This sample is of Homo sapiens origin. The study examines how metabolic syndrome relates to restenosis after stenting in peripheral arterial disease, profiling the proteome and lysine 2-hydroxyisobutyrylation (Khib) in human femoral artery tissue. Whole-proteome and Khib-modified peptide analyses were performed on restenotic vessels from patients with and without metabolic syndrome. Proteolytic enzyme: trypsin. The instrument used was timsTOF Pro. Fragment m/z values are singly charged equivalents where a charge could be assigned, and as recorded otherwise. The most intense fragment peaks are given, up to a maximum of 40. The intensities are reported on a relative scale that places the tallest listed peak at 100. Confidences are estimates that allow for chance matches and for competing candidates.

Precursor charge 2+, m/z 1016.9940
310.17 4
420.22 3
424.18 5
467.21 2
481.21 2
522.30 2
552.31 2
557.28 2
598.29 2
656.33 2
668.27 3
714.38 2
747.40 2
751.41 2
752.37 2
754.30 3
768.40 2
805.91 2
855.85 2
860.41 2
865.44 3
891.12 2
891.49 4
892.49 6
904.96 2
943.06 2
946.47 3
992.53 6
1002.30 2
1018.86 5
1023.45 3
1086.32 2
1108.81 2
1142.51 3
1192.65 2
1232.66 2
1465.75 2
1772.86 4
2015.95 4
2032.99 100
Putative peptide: PYYGGESSSITPLEELYK (very likely)
Modifications: none
Molecular formula: C93H137N19O32
Calculated mass: 2031.9677 Da
Error: +2.8 ppm
Share of listed intensity explained: 65%
Cleavage: one end was not made by the enzyme
Order not shown by the fragments: P1-Y2, G5-S7, S9-I10, P12-E14, E15-K18
Peaks accounted for: 552.31: y4, 891.49: y7, 992.53: y8, 1192.65: y10, 1772.86: y16, 424.18: b3, 481.21: b4, 754.30: b7, 1142.51: b11, 768.40: y14-NH3^2, 1023.45: b10-H2O, 2032.99: precursor